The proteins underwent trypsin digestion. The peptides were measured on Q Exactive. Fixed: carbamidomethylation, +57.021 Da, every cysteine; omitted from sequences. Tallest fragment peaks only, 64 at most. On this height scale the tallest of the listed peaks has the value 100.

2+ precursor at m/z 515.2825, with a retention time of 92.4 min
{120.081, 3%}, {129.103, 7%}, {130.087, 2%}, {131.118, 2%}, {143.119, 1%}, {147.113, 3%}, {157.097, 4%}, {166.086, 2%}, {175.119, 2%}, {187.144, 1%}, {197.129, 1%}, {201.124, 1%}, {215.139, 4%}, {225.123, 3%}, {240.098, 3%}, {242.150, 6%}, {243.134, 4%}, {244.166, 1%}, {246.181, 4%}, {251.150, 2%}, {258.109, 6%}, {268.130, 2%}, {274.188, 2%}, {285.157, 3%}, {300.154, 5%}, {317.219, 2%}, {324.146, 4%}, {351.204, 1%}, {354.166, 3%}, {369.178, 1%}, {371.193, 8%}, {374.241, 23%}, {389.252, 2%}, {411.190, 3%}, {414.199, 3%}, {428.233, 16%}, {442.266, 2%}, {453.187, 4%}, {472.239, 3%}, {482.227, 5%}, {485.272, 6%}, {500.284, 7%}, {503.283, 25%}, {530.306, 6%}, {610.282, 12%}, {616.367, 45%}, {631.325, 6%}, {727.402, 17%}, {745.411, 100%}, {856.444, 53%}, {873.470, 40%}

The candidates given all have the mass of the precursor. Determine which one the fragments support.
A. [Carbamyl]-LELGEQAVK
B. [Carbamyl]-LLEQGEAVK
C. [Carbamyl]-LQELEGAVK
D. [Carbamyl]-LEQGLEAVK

Choice C, [Carbamyl]-LQELEGAVK.

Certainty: 90%
Interpreted peaks: 147.113 (y(1)), 246.181 (y(2)), 317.219 (y(3)), 374.241 (y(4)), 503.283 (y(5)), 616.367 (y(6)), 745.411 (y(7)), 873.470 (y(8)), 157.097 (b(1)), 285.157 (b(2)), 414.199 (b(3)), 130.087 (y(1)-NH3), 485.272 (y(5)-H2O), 727.402 (y(7)-H2O), 856.444 (y(8)-NH3), 428.233 (y(8)-H2O²⁺), 268.130 (b(2)-NH3), 129.103 (a(1)), 215.139 (int EL-CO), 225.123 (int EL-H2O), 240.098 (int QE-H2O), 243.134 (int EL), 258.109 (int QE), 300.154 (int LEG), 371.193 (int QEL)